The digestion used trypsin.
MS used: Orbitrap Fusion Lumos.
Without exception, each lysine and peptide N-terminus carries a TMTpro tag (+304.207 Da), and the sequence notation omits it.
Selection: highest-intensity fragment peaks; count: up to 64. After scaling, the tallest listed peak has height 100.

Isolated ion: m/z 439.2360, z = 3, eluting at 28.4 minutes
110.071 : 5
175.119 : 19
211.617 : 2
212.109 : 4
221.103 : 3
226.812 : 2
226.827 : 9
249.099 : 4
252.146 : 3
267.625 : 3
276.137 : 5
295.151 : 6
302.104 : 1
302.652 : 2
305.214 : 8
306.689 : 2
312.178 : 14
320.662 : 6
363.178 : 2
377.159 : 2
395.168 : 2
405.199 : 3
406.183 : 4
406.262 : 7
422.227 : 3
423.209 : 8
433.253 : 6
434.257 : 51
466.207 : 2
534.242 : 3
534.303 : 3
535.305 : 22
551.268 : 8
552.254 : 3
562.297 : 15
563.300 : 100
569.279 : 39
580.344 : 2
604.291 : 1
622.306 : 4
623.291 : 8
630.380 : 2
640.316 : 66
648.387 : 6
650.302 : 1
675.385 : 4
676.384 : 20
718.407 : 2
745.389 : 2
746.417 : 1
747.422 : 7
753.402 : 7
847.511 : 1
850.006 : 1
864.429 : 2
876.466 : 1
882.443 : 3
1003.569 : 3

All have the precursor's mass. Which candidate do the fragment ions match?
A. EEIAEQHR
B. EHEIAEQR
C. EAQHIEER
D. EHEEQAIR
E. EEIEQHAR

A

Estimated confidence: firm, 99%
Matched peaks: y1 = 175.119, y2 = 312.178, y4 = 569.279, y5 = 640.316, y5++ = 320.662, y6 = 753.402, y7 = 882.443, b1 = 434.257, b2 = 563.300, b3 = 676.384, b4 = 747.422, b5 = 876.466, y2-NH3 = 295.151, y3-H2O = 422.227, y3-NH3 = 423.209, y3-NH3++ = 212.109, y4-H2O = 551.268, y4-NH3 = 552.254, y4-H2O++ = 276.137, y5-H2O = 622.306, y5-NH3 = 623.291, y7-H2O = 864.429, a1 = 406.262, a2 = 535.305, a3 = 648.387, internal-EQH-H2O = 377.159, internal-EQH = 395.168, internal-AEQH = 466.207, H immonium = 110.071, tag ion = 305.214